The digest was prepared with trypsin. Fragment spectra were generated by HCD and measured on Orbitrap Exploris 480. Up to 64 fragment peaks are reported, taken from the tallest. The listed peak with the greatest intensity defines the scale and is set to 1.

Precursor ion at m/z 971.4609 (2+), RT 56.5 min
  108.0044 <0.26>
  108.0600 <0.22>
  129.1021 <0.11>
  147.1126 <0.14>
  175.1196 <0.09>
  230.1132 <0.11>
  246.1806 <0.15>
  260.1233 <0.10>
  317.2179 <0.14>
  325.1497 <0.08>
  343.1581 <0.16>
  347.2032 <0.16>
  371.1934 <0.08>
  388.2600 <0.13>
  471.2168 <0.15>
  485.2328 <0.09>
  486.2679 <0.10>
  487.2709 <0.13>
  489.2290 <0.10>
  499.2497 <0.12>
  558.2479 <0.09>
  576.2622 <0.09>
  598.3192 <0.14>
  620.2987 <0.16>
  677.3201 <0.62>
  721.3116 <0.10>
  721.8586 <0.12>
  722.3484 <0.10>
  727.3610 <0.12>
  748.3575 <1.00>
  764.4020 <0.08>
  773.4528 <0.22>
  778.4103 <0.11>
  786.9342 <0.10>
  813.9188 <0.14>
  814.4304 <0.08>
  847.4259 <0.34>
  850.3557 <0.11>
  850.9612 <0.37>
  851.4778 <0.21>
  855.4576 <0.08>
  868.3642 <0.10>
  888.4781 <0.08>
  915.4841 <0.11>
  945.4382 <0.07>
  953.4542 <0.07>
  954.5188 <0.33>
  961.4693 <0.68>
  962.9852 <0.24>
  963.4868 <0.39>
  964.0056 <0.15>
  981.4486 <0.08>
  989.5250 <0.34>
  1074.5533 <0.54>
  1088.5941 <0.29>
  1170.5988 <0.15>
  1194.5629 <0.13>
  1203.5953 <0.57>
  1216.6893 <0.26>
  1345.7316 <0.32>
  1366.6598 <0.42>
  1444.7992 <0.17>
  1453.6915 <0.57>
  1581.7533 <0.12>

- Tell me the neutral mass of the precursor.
  Mass (neutral) 1940.907 Da, computed as (m/z − 1.00728) × 2.

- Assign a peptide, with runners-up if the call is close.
  1. TGTTQSYELNVAGGTDATR (99%)

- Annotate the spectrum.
  175.1196 y1, 230.1132 TQ internal, 260.1233 b3, 343.1581 b4-H2O, 347.2032 y3, 471.2168 b5-H2O, 489.2290 b5, 558.2479 b6-H2O, 576.2622 b6, 620.2987 y6, 677.3201 y7, 721.3116 b7-H2O, 748.3575 y8, 847.4259 y9, 850.3557 b8-H2O, 868.3642 b8, 953.4542 a9, 961.4693 y10, 981.4486 b9, 1074.5533 y11, 1194.5629 b11, 1203.5953 y12, 1366.6598 y13, 1453.6915 y14, 1581.7533 y15
Looks chimeric with: IEGAQVEKVTDTNGLAAVK (2+), giving 147.1126 y1, 246.1806 y2, 317.2179 y3, 371.1934 b4, 499.2497 b5, 598.3192 b6, 727.3610 b7, 773.4528 y8, 855.4576 b8, 888.4781 y9, 954.5188 b9, 989.5250 y10, 1088.5941 y11, 1170.5988 b11, 1216.6893 y12, 1345.7316 y13, 1444.7992 y14